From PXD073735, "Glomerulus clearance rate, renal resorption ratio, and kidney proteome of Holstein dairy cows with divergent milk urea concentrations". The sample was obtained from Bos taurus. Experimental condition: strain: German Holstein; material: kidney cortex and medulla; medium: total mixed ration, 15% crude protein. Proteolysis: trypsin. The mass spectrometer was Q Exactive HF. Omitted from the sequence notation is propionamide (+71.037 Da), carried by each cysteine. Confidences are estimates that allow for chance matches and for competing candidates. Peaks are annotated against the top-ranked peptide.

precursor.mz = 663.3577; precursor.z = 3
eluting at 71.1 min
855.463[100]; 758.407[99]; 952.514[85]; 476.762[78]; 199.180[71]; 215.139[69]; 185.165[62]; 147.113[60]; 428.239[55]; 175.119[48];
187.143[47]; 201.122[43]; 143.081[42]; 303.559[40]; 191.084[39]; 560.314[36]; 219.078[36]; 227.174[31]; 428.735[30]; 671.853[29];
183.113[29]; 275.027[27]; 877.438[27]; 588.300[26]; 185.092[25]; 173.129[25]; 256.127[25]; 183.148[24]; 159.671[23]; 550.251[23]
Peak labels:
m/z 175.119: y1+ +R
m/z 758.407: y7+
m/z 855.463: y8+ +P
m/z 428.239: y8++
m/z 952.514: y9+ +P
m/z 476.762: y9++
m/z 227.174: b2+ +LI
m/z 199.180: a2+
m/z 173.129: internal-IS-CO
m/z 183.113: internal-IS-H2O
m/z 201.122: internal-IS
Call: LISNFLFSNPPPAQTSVR
Posterior probability: 0.90
Calculated mass: 1987.0527 Da
Error: -0.7 ppm
Explained intensity: 49%
Bonds covered: 5 of 17
Protein match: UBX domain-containing protein 4 (UBXN4, Q3ZBU9)
Location: 428-445
Taxon: Bos taurus
Measured neutral mass: 1987.051 Da
Residues the ladder does not order: S3-N9, P12-V17